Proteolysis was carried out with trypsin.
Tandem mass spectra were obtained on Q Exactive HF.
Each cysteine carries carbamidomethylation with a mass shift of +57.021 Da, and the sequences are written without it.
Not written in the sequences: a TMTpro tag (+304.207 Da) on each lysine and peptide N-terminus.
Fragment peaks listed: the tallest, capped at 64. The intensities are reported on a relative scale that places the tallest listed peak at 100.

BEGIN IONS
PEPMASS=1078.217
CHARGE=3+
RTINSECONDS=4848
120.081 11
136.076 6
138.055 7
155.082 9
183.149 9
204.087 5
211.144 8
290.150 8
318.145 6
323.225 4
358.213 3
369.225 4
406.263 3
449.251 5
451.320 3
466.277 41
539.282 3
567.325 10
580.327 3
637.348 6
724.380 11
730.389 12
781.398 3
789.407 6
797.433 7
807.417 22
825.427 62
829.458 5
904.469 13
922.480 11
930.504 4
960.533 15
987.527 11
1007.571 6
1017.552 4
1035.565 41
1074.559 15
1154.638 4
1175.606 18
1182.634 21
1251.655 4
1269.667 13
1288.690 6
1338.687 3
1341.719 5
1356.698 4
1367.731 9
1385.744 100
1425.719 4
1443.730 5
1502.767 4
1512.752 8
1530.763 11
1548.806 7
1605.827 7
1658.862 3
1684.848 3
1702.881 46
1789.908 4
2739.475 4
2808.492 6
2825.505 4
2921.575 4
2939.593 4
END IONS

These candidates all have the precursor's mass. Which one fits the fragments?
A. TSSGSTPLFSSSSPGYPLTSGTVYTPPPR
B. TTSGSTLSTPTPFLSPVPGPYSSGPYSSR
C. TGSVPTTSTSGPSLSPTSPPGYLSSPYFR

A, sequence TSSGSTPLFSSSSPGYPLTSGTVYTPPPR. Matched b and y ions: 28 for A, 2 for B and 2 for C.

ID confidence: very strong
Assigned peaks:
120.08: imm(F)
136.08: imm(Y)
155.08: PG internal
183.15: PL-CO internal
211.14: PL internal
318.15: PGY internal
358.21: PLF internal
369.23: y3
406.26: b1
449.25: y4-NH3
466.28: y4
567.33: y5
580.33: b3
637.35: b4
724.38: b5
730.39: y6
797.43: a6
807.42: b6-H2O
825.43: b6
829.46: y7
904.47: b7-H2O
922.48: b7
930.50: y8
987.53: y9
1007.57: a8
1017.55: b8-H2O
1035.57: b8
1074.56: y10
1154.64: a9
1175.61: y11
1182.63: b9
1251.66: b10-H2O
1269.67: b10
1288.69: y12
1338.69: b11-H2O
1356.70: b11
1367.73: y13-H2O
1385.74: y13
1425.72: b12-H2O
1443.73: b12
1502.77: a13
1512.75: b13-H2O
1530.76: b13
1548.81: y14
1605.83: y15
1684.85: b15
1702.88: y16
1789.91: y17